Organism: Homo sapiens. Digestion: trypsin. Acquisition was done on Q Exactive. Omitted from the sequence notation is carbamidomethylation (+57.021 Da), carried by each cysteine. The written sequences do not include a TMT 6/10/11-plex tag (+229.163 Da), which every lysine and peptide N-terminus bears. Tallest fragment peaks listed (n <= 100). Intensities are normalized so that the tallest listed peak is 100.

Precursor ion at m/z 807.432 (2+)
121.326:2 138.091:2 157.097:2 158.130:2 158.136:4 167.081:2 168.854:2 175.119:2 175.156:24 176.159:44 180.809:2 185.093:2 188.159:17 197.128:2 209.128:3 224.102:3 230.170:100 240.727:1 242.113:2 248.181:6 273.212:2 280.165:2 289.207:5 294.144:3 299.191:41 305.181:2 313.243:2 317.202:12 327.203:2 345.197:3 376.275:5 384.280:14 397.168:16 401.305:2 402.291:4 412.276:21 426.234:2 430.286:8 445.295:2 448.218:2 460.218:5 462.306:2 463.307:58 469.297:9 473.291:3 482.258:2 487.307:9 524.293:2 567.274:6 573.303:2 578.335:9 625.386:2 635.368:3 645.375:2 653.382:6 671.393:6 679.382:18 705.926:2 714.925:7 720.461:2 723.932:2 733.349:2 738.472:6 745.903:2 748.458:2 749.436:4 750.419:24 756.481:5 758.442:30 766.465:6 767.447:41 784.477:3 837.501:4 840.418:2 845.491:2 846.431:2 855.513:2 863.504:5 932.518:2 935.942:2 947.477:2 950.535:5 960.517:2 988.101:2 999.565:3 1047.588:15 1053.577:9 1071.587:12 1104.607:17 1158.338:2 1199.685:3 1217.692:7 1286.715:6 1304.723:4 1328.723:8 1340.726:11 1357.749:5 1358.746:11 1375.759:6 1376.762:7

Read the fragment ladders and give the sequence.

The precursor, m/z 807.432 with charge state 2+, has neutral mass 1612.849 Da.

Start at 19.018 (water plus a proton) and follow the y series from the C-terminus:
y2 463.307: +444.289 = maybe K(+229.16) + S; order not shown
y3 578.335: +115.028 = D
y4 679.382: +101.047 = T
y5 750.419: +71.037 = A
y6 863.504: +113.085 = L/I
y7 950.535: +87.031 = S
y8 1047.588: +97.053 = P
y9 1104.607: +57.019 = G
y10 1217.692: +113.085 = L/I
From the last y ion to the intact peptide (MH+): 396.16 = S(+79.97) with the terminal +229.16

b ladder from the N-terminus, baseline proton = 1.007:
b1 397.168: +396.161 = S(+79.97) with the terminal +229.16
b3 567.274: +170.106 = maybe A + V, or G + L/I; order not shown

Partial sequence: S[Phospho]LGPSLATD{444.289}. Each L may be isoleucine.

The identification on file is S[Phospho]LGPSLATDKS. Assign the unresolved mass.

K[TMT6plex]S weighs 444.290, for the gap of 444.289.
Its calculated mass is 1612.848 Da, and the precursor gives 1612.849.

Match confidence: 0.99
Identified fragments:
* 463.307 = y2
* 578.335 = y3
* 679.382 = y4
* 750.419 = y5
* 863.504 = y6
* 950.535 = y7
* 1047.588 = y8
* 524.293 = y8++
* 1104.607 = y9
* 1217.692 = y10
* 397.168 = b1
* 567.274 = b3
* 445.295 = y2-H2O
* 845.491 = y6-H2O
* 932.518 = y7-H2O
* 1199.685 = y10-H2O
* 412.276 = b2-H3PO4
* 469.297 = b3-H3PO4
* 653.382 = b5-H3PO4
* 733.349 = b5-H2O
* 766.465 = b6-H3PO4
* 846.431 = b6-H2O
* 837.501 = b7-H3PO4
* 1053.577 = b9-H3PO4
* 705.926 = b10-H3PO4++
* 745.903 = b10-H2O++
* 482.258 = a2
* 758.442 = p-H3PO4++
* 224.102 = internal-GPS-H2O
* 242.113 = internal-GPS
* 645.375 = internal-ATDK
* 230.170 = cleaved tag